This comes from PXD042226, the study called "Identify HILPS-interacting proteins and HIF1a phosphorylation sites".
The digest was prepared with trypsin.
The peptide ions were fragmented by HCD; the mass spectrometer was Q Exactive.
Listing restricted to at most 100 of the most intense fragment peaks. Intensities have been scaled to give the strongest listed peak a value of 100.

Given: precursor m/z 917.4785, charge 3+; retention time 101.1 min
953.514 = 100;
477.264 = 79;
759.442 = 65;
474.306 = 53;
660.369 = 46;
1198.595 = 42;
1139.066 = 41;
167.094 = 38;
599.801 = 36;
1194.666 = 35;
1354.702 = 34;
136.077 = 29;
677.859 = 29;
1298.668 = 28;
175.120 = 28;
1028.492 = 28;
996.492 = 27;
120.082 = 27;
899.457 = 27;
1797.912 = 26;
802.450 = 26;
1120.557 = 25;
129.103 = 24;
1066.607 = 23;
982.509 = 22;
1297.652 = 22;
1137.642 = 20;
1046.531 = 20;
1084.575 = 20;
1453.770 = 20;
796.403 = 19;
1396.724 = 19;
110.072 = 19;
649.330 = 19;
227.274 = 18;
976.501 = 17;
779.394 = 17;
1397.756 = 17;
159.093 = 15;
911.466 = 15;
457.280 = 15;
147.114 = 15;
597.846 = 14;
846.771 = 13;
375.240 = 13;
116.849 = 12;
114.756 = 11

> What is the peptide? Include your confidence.
VQAERPDTMLGVVC(cam)GALH(cam)VADVSLR, probability 90%

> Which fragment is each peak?
m/z 110.072: immonium H
m/z 175.120: y1
m/z 375.240: y3
m/z 457.280: y4-NH3
m/z 474.306: y4
m/z 477.264: y8 2+
m/z 597.846: y11 2+
m/z 599.801: b11 2+
m/z 649.330: b12 2+
m/z 660.369: y6
m/z 677.859: y12 2+
m/z 759.442: y7
m/z 796.403: b7
m/z 899.457: b17 2+
m/z 911.466: parent-H2O 3+
m/z 953.514: y8
m/z 996.492: b18 2+
m/z 1028.492: b9
m/z 1066.607: y9
m/z 1137.642: y10
m/z 1139.066: b21 2+
m/z 1194.666: y11
m/z 1198.595: b11
m/z 1297.652: b12
m/z 1354.702: y12
m/z 1396.724: b13
m/z 1453.770: y13
m/z 1797.912: b17